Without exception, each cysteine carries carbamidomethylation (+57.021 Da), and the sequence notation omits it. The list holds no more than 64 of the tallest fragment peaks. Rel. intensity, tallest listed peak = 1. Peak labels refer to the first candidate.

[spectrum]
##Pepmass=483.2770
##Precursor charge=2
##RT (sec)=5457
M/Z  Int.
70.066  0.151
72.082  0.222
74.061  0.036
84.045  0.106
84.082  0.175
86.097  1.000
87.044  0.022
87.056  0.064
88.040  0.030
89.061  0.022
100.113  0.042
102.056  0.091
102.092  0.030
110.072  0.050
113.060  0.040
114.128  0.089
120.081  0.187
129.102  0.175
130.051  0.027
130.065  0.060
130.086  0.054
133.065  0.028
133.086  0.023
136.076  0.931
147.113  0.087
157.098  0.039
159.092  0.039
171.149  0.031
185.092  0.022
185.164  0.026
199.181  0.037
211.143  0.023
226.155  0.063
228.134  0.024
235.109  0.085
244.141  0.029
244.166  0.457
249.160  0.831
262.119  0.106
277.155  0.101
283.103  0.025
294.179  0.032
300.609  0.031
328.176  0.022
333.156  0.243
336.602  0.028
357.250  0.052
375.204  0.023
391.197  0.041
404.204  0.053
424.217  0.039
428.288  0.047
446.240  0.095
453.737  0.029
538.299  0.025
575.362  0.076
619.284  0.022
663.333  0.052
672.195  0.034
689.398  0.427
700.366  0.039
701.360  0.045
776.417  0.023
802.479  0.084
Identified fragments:
ion	m/z
y1 +K	147.113
y2 +P	244.166
y3 +L	357.250
y4 +A	428.288
y5 +F	575.362
y6 +N	689.398
y7 +I	802.479
b2 +YI	277.155
b3 +N	391.197
y1-18	129.102
y1-17	130.086
y2-18	226.155
a2	249.160
internal-LP	211.143
internal-IN	228.134
internal-NF	262.119
internal-NFA	333.156
internal-INF	375.204
internal-INFA	446.240
immonium P	70.066
immonium K-17	84.082
immonium L/I	86.097
immonium N	87.056
immonium F	120.081
immonium Y	136.076
Suggested sequence: YINFALPK
Assignment confidence: 0.99
Modifications: none | Elemental formula: C48H72N10O11 | Calculated monoisotopic mass: 964.5382 Da | Share of listed intensity explained: 76% | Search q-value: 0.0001 | Protein match: Nucleolar pre-ribosomal-associated protein 1 (URB1, P34241) | Location: 845-852 | Order taken from the database: none

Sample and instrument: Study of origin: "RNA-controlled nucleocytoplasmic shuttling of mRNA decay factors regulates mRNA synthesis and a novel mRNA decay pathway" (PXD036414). Sample: Saccharomyces cerevisiae. The study asks how nucleocytoplasmic shuttling of the yeast mRNA decay factor Xrn1, imported by the karyopherin Kap120 through two nuclear localization sequences, controls mRNA synthesis and decay. Proteomics runs profile the interactome of FLAG-tagged Xrn1 purified from yeast. Conditions of this sample: treatment: anti-FLAG pull-down (bait Xrn1-FLAG); extract: SDS-PAGE in-gel tryptic digest. Proteolysis was carried out with trypsin. Instrument used: Q Exactive. Fragmentation used: HCD.